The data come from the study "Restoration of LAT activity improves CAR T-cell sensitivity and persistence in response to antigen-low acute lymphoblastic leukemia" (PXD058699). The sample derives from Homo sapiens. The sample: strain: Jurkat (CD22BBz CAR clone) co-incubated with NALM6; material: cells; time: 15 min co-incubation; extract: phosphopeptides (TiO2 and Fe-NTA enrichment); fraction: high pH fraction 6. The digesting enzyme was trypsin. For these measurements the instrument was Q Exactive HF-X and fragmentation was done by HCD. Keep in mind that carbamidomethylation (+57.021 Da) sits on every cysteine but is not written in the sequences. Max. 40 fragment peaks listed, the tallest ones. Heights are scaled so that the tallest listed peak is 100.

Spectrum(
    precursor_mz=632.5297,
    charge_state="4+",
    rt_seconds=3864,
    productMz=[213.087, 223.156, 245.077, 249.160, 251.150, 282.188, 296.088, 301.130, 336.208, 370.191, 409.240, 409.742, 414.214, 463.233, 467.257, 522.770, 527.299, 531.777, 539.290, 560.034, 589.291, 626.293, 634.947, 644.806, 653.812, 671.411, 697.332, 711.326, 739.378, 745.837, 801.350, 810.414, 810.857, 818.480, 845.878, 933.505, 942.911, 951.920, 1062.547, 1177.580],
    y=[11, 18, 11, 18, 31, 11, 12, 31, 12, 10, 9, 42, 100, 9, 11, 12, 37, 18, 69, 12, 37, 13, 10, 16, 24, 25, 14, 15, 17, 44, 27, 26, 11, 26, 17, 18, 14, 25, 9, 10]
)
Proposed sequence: IYHLPDAES(+79.97)DEDEDFK(+4.03)EQTR(+6.02)
Est. probability: 99%
Calculated mass: 2526.0833 Da | Precursor mass error: +2.5 ppm | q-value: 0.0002 | Organism: Homo sapiens | Residues whose order the peaks leave open: I1-H3, P5-D6, E8-S9, E17-Q18, T19-R20
Fragment assignments: y(2) 282.188 | y(4) 539.290 | y(5) 671.411 | y(5)^2 336.208 | y(6) 818.480 | y(6)^2 409.742 | y(7) 933.505 | y(7)^2 467.257 | y(8) 1062.547 | y(8)^2 531.777 | y(9) 1177.580 | y(9)^2 589.291 | y(10)^2 653.812 | y(11)^2 711.326 | b(3) 414.214 | b(4) 527.299 | b(6) 739.378 | b(6)^2 370.191 | b(7) 810.414 | y(8)-H2O^2 522.770 | y(10)-H2O^2 644.806 | y(12)-H3PO4^2 745.837 | y(14)-H3PO4^2 845.878 | y(16)-H3PO4^2 951.920 | a(2) 249.160 | int(PD) 213.087 | int(HL-CO) 223.156 | int(DE) 245.077 | int(HL) 251.150 | int(YH) 301.130 | int(FK(+4.03)E) 409.240 | int(HLPD) 463.233